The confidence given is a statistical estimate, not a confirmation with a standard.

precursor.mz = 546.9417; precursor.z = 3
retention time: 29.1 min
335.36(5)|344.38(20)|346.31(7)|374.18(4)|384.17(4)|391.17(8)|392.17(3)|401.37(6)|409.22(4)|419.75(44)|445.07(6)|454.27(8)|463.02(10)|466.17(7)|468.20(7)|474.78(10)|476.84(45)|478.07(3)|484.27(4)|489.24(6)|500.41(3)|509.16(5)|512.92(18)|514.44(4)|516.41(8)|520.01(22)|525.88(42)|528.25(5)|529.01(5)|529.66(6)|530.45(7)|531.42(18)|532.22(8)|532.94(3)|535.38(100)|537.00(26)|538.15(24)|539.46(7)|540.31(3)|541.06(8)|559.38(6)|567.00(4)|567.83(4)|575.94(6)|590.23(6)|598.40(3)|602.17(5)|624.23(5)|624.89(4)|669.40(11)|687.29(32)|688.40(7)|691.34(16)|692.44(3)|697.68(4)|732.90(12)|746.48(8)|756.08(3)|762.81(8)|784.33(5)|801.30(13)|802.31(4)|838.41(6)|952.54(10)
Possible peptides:
* (+229.16)-SGK(+42.01)FM(+15.99)NPTDQAR: 0.99
Backbone bonds with an ion: 6 of 11
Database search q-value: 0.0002
Source protein: WW domain-binding protein 11 (WBP11, Q9Y2W2)
Taxon: Homo sapiens
Observed mass: 1637.803 Da
Matched peaks: 344.38 y6(2+), 419.75 b5(2+), 474.78 y8(2+), 476.84 b6(2+), 489.24 y4, 541.06 p-18(3+), 590.23 y5, 687.29 y6, 688.40 y6+i, 691.34 b4, 692.44 b4+i, 732.90 b11(2+), 801.30 y7, 802.31 y7+i, 838.41 b5, 952.54 b6

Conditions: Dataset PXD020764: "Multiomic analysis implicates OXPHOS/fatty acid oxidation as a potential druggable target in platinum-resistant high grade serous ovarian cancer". Taxonomy: Homo sapiens. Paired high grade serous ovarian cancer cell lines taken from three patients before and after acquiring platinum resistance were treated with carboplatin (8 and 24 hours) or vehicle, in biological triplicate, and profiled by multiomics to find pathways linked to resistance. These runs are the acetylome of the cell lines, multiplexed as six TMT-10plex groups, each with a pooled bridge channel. Recorded for this sample: material: cells; health: high grade serous ovarian cancer; extract: acetyl-lysine peptide enrichment (acetylome); multiplexed conditions: cell line pairs (platinum-sensitive and resistant), carboplatin 8 h, 24 h or vehicle, plus bridge channel. The enzyme used for digestion was trypsin. Data were collected with CID fragmentation on Orbitrap Fusion. Fragment m/z values are accurate only to about 0.5.